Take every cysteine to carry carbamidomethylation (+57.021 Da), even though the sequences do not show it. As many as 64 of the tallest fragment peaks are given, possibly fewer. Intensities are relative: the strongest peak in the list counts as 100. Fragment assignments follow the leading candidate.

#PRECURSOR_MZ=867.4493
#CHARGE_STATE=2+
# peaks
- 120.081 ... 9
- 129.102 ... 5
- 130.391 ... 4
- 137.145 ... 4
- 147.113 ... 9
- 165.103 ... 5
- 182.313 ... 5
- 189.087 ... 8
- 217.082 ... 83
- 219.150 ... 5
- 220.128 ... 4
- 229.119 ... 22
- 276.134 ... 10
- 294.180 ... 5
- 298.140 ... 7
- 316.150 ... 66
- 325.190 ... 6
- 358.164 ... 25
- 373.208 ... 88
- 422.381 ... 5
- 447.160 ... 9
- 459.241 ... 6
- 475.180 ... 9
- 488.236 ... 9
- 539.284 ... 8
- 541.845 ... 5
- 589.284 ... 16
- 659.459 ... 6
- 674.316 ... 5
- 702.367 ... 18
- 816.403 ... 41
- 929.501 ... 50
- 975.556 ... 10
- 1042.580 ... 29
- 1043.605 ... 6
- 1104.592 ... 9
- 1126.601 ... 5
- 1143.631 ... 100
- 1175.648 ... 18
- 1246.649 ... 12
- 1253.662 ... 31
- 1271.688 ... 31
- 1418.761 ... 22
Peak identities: y1 +K = 147.113, y3 +PE = 373.208, y4 +D = 488.236, y5 +T = 589.284, y6 +L = 702.367, y7 +N = 816.403, y8 +L = 929.501, y9 +L = 1042.580, y10 +T = 1143.631, y11 +Q = 1271.688, y12 +F = 1418.761, b2 +SE = 217.082, b3 +V = 316.150, y1-H2O = 129.102, y10-NH3 = 1126.601, b3-H2O = 298.140, b6-H2O = 674.316, a2 = 189.087, int EV = 229.119, int FQ = 276.134, Imm-F = 120.081
Suggested sequence: SEVFQTLLNLTDPEK (confidence 99%)
Monoisotopic mass: 1732.8883 Da | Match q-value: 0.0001 | From protein: Ankyrin repeat and SOCS box protein 3-like (LOC113496038, A0A7E5VRA5) | Residues: 258-272 | Neutral mass: 1732.884 Da

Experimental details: The study's record names Spodoptera frugiperda and Trichoplusia ni. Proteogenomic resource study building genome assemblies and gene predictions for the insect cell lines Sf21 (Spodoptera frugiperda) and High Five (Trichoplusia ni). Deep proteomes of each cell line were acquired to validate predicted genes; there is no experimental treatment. Recorded for this sample: strain: High Five; material: cells; extract: tryptic peptides, high pH reversed-phase prefractionated; method: MaxQuant Andromeda peak list, HCD FTMS. Enzymatic digestion was performed using trypsin. These are deconvoluted peaks, so an ion of higher charge, the precursor included, can appear at its 1+ m/z.